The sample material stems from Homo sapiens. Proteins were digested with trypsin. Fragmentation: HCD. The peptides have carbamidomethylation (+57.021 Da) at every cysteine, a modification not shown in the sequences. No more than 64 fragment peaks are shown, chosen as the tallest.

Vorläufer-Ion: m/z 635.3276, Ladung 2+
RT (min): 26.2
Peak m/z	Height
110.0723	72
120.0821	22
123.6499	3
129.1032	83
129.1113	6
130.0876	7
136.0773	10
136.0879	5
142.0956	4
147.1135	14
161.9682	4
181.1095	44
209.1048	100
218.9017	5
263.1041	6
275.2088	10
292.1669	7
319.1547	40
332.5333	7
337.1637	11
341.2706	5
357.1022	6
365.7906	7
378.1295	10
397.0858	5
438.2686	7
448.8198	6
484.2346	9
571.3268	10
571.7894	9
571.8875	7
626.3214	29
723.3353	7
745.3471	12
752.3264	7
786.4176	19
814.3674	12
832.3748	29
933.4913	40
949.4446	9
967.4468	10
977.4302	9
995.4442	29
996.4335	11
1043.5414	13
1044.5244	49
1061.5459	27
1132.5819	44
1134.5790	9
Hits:
1. HAQFGGFSYKK | almost certain
Modifications: none | Calculated mass: 1268.6302 Da | Mass error: +8.2 ppm | Intensity explained: 84% | Bonds covered: 8 of 10 | Protein: Inositol oxygenase (MIOX, Q9UGB7) | Neutral mass: 1268.641 Da
Peak identities: y1 = 147.1135, y2 = 275.2088, y3 = 438.2686, y7 = 786.4176, y8 = 933.4913, y9 = 1061.5459, y10 = 1132.5819, b2 = 209.1048, b3 = 337.1637, b4 = 484.2346, b7 = 745.3471, b8 = 832.3748, b9 = 995.4442, y1-H2O = 129.1032, y1-NH3 = 130.0876, y9-H2O = 1043.5414, y9-NH3 = 1044.5244, b3-H2O = 319.1547, b8-H2O = 814.3674, b9-H2O = 977.4302, a2 = 181.1095, a9 = 967.4468, prec-H2O^2 = 626.3214, int(YK) = 292.1669, immonium H = 110.0723, immonium F = 120.0821, immonium Y = 136.0773